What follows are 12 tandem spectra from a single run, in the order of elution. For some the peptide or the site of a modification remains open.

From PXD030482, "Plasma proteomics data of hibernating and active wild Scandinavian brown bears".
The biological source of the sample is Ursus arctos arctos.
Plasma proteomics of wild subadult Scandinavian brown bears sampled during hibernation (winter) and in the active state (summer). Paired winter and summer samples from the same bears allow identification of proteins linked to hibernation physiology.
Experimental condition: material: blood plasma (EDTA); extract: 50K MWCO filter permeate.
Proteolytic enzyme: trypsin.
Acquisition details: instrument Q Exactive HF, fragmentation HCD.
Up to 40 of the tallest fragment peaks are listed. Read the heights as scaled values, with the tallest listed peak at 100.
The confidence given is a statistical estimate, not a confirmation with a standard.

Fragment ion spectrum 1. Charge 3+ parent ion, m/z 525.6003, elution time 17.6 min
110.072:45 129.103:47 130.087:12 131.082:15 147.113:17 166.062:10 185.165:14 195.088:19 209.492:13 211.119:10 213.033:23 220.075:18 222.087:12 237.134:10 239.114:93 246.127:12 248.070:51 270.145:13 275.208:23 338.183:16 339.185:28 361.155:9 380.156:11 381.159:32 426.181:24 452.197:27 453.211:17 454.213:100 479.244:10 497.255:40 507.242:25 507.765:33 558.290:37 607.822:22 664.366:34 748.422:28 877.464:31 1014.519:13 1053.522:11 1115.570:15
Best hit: SC(cam)LVTHEGSTVEKK, confident
Formula: C65H111N19O24S; Monoisotopic mass: 1573.7770 Da; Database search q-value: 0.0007
Ion assignments: 248.070 b2, 129.103 y1-H2O, 110.072 immonium H, 558.290 y10²⁺, 664.366 y12²⁺, 507.765 y9²⁺, 877.464 y8, 748.422 y7, 275.208 y2, 607.822 y11²⁺, 220.075 a2, 147.113 y1, 338.183 int. VTH, 1115.570 y10, 1014.519 y9, 130.087 y1-NH3, 361.155 b3

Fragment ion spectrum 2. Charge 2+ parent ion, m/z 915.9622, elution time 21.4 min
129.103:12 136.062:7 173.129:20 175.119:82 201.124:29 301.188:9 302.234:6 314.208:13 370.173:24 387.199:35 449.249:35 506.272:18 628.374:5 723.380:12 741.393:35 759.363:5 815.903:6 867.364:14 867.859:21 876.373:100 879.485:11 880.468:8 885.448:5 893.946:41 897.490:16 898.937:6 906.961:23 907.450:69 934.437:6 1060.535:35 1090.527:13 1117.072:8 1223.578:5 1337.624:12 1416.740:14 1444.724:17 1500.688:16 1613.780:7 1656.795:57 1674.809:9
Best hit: TVIYNNNN(deam)RPSGIPDR, probable
Formula: C77H123N25O27; Monoisotopic mass: 1829.9020 Da
Ion assignments: 175.119 y1, 907.450 parent-NH3²⁺, 1656.795 b15, 387.199 y3, 449.249 y8²⁺, 741.393 y7, 201.124 b2, 370.173 y3-NH3, 906.961 parent-H2O²⁺, 173.129 a2, 1444.724 b13, 1500.688 y13-NH3, 897.490 y8, 1090.527 b9, 314.208 b3, 1337.624 y12-NH3, 723.380 y7-H2O, 879.485 y8-H2O, 880.468 y8-NH3, 1613.780 y14-NH3, 815.903 y14²⁺, 934.437 b8, 1223.578 y11-NH3, 759.363 y13²⁺

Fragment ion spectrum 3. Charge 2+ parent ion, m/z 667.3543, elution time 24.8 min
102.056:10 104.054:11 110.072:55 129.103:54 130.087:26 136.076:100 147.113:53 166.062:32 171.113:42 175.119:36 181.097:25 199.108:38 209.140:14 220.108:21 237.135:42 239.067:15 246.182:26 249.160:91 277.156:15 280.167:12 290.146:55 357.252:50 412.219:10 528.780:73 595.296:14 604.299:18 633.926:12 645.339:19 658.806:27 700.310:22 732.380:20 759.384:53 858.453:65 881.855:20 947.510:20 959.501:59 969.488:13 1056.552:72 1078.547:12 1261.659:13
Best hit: IYPTVNC(cam)QPLK as its M+1 isotope, confident
Formula: C60H97N15O17S; Monoisotopic mass: 1331.6908 Da; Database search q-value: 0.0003
Ion assignments: 136.076 immonium Y, 249.160 a2, 528.780 y9²⁺, 1056.552 y9, 858.453 y7, 959.501 y8, 129.103 y1-H2O, 147.113 y1, 759.384 y6, 357.252 y3, 171.113 int. PT-CO, 199.108 int. PT, 130.087 y1-NH3, 181.097 int. PT-H2O, 700.310 int. PTVNC(cam)Q, 645.339 y5, 277.156 b2, 412.219 int. PTVN

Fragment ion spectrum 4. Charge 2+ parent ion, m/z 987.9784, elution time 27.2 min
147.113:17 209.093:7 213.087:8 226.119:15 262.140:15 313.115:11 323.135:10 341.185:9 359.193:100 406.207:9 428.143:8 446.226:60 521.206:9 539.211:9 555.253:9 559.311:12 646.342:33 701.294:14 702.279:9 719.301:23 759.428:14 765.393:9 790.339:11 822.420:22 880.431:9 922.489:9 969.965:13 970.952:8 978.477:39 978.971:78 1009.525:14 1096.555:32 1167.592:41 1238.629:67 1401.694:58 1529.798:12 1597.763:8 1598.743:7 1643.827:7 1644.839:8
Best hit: QSN(deam)NKYAASSYLSLSPDK as its M+1 isotope, probable
Formula: C85H132N22O32; Monoisotopic mass: 1972.9378 Da
Ion assignments: 359.193 y3, 978.971 parent-NH3²⁺, 1238.629 y12, 446.226 y4, 1401.694 y13, 1167.592 y11, 978.477 parent-H2O²⁺, 646.342 y6, 1096.555 y10, 719.301 b6-NH3, 822.420 y15²⁺, 147.113 y1, 262.140 y2, 759.428 y7, 1009.525 y9, 559.311 y5, 1529.798 y14, 313.115 b3-H2O, 790.339 b7-NH3, 406.207 int. NKY, 555.253 b5-H2O, 922.489 y8, 765.393 y14²⁺, 341.185 y3-H2O, 213.087 int. PD, 428.143 b4-NH3, 1597.763 b15-H2O, 1644.839 y15 13C, 1598.743 b15-NH3, 1643.827 y15

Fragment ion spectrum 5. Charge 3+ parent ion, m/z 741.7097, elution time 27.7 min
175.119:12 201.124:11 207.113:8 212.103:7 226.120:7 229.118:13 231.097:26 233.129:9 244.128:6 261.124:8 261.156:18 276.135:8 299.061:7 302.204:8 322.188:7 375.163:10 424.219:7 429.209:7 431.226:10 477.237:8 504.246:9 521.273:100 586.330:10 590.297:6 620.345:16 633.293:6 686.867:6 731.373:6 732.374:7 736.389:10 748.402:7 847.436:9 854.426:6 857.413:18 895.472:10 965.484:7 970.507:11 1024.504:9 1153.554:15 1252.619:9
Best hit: TSKNPNSQIVEEFQVPYNK as its M+1 isotope, confident
Formula: C98H152N26O33; Monoisotopic mass: 2221.1015 Da; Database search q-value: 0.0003
Ion assignments: 521.273 y4, 857.413 b8, 261.156 y2, 620.345 y5, 1153.554 y9, 229.118 int. VE, 201.124 int. VE-CO, 970.507 b9, 895.472 y7, 431.226 b4, 504.246 y4-NH3, 1252.619 y10, 1024.504 y8, 233.129 int. PY-CO, 207.113 b4-H2O²⁺, 477.237 b9-NH3²⁺, 261.124 int. PY, 276.135 int. FQ, 212.103 int. NP, 424.219 y3, 429.209 b8²⁺, 732.374 y6-NH3 13C, 748.402 y6, 731.373 y6-NH3, 244.128 y2-NH3

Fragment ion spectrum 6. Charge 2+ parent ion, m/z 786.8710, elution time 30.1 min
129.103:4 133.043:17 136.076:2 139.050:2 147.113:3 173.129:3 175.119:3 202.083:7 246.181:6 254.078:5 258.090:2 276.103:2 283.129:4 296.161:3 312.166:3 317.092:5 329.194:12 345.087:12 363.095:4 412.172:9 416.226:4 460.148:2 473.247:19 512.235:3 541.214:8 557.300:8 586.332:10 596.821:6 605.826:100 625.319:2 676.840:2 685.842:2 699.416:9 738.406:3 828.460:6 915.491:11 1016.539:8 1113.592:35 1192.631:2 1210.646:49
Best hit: N(deam)SC(cam)PPTSELLGSPGR, confident
Formula: C64H105N19O25S; Monoisotopic mass: 1571.7250 Da; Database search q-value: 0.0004
Ion assignments: 605.826 y12²⁺, 1210.646 y12, 1113.592 y11, 473.247 y5, 133.043 immonium C(cam), 345.087 b3-H2O, 329.194 y3, 915.491 y9, 586.332 y6, 699.416 y7, 1016.539 y10, 557.300 y11²⁺, 828.460 y8, 596.821 y12-H2O²⁺, 416.226 y4, 363.095 b3, 296.161 int. PPT, 512.235 int. PPTSE, 175.119 y1, 312.166 y3-NH3, 685.842 y13²⁺, 625.319 int. PPTSEL, 676.840 y13-H2O²⁺, 460.148 b4, 1192.631 y12-H2O, 258.090 int. C(cam)P

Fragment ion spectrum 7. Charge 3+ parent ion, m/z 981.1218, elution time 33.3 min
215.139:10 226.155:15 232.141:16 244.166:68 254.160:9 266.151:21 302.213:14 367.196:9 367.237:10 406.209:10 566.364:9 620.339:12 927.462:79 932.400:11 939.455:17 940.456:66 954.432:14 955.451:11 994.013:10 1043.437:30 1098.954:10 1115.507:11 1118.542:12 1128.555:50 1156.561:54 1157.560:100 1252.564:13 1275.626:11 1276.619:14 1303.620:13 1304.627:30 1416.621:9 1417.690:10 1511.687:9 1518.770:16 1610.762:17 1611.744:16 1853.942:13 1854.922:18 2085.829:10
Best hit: AVLTLTGAQPEDEAEYHC(cam)FLQYGDGR as its M+1 isotope, possible
Ion assignments: 1043.437 y17²⁺, 232.141 y2, 1252.564 y10, 1115.507 y9, 955.451 y8, 1098.954 y18-NH3²⁺, 367.237 b4-H2O, 2085.829 y17

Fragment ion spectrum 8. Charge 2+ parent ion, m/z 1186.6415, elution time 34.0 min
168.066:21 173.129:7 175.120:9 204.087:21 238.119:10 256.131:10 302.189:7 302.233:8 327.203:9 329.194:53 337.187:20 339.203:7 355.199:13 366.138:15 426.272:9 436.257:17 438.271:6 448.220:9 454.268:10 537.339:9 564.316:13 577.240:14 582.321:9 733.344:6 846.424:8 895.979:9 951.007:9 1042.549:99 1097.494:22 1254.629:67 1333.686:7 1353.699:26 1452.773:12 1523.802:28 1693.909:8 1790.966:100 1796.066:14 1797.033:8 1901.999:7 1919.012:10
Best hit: GPTVVQPGIAVVPDPVLRPC(triox)PGR, probable
Formula: C104H174N30O31S; Monoisotopic mass: 2371.2682 Da
Ion assignments: 1790.966 y17, 1042.549 y9, 1254.629 y11, 329.194 y3, 1523.802 y14, 1353.699 y12, 337.187 b4-H2O, 436.257 b5-H2O, 577.240 y5, 1796.066 b18, 355.199 b4, 564.316 b6-H2O, 1452.773 y13, 256.131 b3, 1919.012 y18, 238.119 b3-H2O, 454.268 b5, 582.321 b6, 175.120 y1, 951.007 y18-H2O²⁺, 327.203 a4, 537.339 int. PGIAVV, 426.272 a5, 895.979 y17²⁺, 846.424 y7, 1693.909 y16, 1901.999 y18-NH3, 339.203 int. PGIA, 438.271 int. PGIAV, 733.344 y6

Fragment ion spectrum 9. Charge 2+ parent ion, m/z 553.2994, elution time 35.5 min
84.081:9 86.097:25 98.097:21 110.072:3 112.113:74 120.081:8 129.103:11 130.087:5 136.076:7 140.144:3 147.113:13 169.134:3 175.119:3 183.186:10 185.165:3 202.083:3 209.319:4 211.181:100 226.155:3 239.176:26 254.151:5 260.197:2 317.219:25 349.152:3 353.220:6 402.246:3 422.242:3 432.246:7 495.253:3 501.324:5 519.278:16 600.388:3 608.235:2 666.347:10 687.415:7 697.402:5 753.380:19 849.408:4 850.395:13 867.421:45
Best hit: (+26)-VLNSFSDGLK, likely
Ion assignments: 211.181 a2, 867.421 y8, 239.176 b2, 317.219 y3, 86.097 immonium L/I, 98.097 a1, 753.380 y7, 519.278 y5, 850.395 y8-NH3, 147.113 y1, 129.103 y1-H2O, 666.347 y6, 84.081 immonium K-NH3, 120.081 immonium F, 432.246 y4, 353.220 b3, 130.087 y1-NH3, 849.408 y8-H2O, 422.242 b4-H2O, 202.083 int. NS, 349.152 int. NSF, 260.197 y2

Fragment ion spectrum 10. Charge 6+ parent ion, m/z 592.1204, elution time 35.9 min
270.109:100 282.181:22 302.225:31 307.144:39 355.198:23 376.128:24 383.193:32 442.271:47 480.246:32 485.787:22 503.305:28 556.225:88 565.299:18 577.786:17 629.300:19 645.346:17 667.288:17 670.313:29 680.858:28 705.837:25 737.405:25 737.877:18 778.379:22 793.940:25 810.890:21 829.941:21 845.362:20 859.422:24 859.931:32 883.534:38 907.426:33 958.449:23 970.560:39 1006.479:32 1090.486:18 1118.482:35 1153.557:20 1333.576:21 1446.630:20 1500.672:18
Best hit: SQC(cam)LSEVERDELPGDLPPLAADFVEDKEVC(cam)K as its M+2 isotope, probable
Formula: C151H241N39O55S2; Monoisotopic mass: 3544.6702 Da; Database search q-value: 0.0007
Ion assignments: 270.109 int. PGD, 307.144 y2, 907.426 y7, 1006.479 y8, 859.931 y15²⁺ 13C, 480.246 int. PGDLP, 383.193 int. LPGD, 670.313 y11²⁺, 705.837 y12²⁺, 859.422 y15²⁺, 376.128 b3, 282.181 int. PLA, 778.379 y6, 810.890 y14²⁺, 1333.576 b11, 1446.630 b12, 1153.557 y9, 565.299 int. PPLAAD, 667.288 b11²⁺, 645.346 y5-H2O

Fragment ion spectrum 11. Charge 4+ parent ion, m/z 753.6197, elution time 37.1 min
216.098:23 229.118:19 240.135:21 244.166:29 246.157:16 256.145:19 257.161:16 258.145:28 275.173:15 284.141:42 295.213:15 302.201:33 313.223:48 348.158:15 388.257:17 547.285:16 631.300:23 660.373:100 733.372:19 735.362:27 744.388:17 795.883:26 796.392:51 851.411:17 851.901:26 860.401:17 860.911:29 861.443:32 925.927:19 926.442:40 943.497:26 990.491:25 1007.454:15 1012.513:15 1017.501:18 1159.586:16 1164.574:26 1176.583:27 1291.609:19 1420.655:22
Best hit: KAIPSYPWSQMEGIEDWEKESELQK as its M+3 isotope, confident
Formula: C135H202N32O44S; Monoisotopic mass: 3007.4273 Da; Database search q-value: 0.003
Ion assignments: 660.373 b6, 796.392 y13²⁺ 13C, 313.223 b3, 284.141 int. PW, 258.145 y2-NH3, 1176.583 y9, 943.497 b8, 795.883 y13²⁺, 851.901 y14-NH3²⁺, 990.491 y8, 216.098 int. SQ, 1420.655 y11, 256.145 int. PW-CO, 733.372 y6, 1291.609 y10, 925.927 y15²⁺, 860.401 y14²⁺, 388.257 y3, 851.411 y14-H2O²⁺, 257.161 y2-H2O, 1012.513 b9-H2O, 295.213 b3-H2O, 275.173 y2

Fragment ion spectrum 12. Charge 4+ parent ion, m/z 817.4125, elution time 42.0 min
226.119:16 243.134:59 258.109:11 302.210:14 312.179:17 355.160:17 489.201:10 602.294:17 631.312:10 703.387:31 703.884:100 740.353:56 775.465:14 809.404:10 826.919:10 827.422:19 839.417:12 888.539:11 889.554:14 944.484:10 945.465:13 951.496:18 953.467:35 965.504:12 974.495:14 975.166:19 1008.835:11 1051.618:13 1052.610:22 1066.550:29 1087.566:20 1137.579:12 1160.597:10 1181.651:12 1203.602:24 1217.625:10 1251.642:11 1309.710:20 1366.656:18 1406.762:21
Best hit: LETPDFELFKDGVTQELVHLNVPAMEHR as its M+2 isotope, possible; or LETPDFELFKDGVTQ(deam)ELVHLNVPAMEHR as its M+1 isotope, unlikely
Either deamidation, or the instrument picked a heavier isotope.
Ion assignments for the first candidate: 243.134 b2, 740.353 y6, 953.467 y8, 1066.550 y9, 1203.602 y10, 602.294 b10-NH3²⁺, 312.179 y2, 974.495 y25³⁺, 945.465 b8, 965.504 y17²⁺, 839.417 y7, 489.201 int. PDFE, 1160.597 y20²⁺